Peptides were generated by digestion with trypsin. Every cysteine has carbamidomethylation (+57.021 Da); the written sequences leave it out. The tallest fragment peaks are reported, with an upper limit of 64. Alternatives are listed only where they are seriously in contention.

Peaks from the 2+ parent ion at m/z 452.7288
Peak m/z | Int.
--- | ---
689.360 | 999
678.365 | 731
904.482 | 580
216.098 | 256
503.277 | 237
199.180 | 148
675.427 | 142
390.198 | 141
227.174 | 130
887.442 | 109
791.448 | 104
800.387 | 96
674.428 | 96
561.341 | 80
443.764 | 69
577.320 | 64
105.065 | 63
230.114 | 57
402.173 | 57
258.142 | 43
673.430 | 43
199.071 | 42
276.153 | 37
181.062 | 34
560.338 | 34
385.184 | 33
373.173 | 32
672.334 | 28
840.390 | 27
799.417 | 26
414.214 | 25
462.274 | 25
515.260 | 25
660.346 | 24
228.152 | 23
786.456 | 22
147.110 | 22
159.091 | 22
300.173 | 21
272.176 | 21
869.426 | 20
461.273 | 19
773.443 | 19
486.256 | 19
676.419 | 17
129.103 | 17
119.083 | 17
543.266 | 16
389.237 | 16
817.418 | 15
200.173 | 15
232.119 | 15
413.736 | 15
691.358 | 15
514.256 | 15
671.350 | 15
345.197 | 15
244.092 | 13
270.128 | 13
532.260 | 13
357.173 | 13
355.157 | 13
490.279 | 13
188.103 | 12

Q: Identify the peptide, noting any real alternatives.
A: SQWLNEK 99%

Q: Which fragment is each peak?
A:
| m/z | ion |
|---|---|
| 129.103 | y1-H2O |
| 147.110 | y1 |
| 159.091 | imm. W |
| 188.103 | a2 |
| 199.071 | b2-NH3 |
| 216.098 | b2 |
| 244.092 | NE internal |
| 258.142 | y2-H2O |
| 272.176 | WL-CO internal |
| 276.153 | y2 |
| 300.173 | WL internal |
| 357.173 | LNE internal |
| 373.173 | y3-NH3 |
| 390.198 | y3 |
| 402.173 | b3 |
| 414.214 | WLN internal |
| 486.256 | y4-NH3 |
| 503.277 | y4 |
| 515.260 | b4 |
| 671.350 | y5-H2O |
| 672.334 | y5-NH3 |
| 689.360 | y5 |
| 799.417 | y6-H2O |
| 800.387 | y6-NH3 |
| 817.418 | y6 |

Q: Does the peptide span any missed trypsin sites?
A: Count: 0.